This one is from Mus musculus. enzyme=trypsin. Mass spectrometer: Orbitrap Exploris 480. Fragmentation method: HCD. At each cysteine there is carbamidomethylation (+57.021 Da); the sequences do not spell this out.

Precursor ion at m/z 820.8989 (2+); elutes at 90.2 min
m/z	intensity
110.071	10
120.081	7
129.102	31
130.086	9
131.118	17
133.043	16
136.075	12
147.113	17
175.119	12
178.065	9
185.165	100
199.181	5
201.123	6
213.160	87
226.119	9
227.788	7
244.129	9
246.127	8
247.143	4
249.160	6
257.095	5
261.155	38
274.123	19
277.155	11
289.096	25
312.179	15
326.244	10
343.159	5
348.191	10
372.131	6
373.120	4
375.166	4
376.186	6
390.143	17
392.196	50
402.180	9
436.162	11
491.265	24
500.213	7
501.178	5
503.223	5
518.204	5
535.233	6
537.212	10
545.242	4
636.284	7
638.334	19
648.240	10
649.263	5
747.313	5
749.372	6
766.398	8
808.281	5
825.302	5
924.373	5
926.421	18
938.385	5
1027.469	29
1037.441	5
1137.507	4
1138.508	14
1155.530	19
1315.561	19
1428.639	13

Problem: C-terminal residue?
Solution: Residue: lysine (K).

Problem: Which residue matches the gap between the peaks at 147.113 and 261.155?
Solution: Gap of 114.042 observed, consistent with residue mass 114.043 for asparagine (N).

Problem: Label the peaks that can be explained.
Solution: 120.081: immonium F, 129.102: y1-H2O, 130.086: y1-NH3, 133.043: immonium C(cam), 147.113: y1, 185.165: a2, 213.160: b2, 244.129: y2-NH3, 246.127: int. LC-CO, 247.143: int. FV, 261.155: y2, 274.123: int. LC, 289.096: int. CQ, 326.244: b3, 372.131: int. CQT-H2O, 375.166: y3-NH3, 390.143: int. CQT, 392.196: y3, 402.180: int. LCQ, 436.162: int. CQF, 491.265: y4, 518.204: int. QTCQ, 535.233: int. CQFV, 537.212: int. TCQF, 638.334: y5, 749.372: y6-NH3, 766.398: y6, 926.421: y7, 1027.469: y8, 1138.508: y9-NH3, 1155.530: y9, 1315.561: y10, 1428.639: y11

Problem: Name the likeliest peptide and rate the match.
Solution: VILCQTCQFVMNK, probability 0.99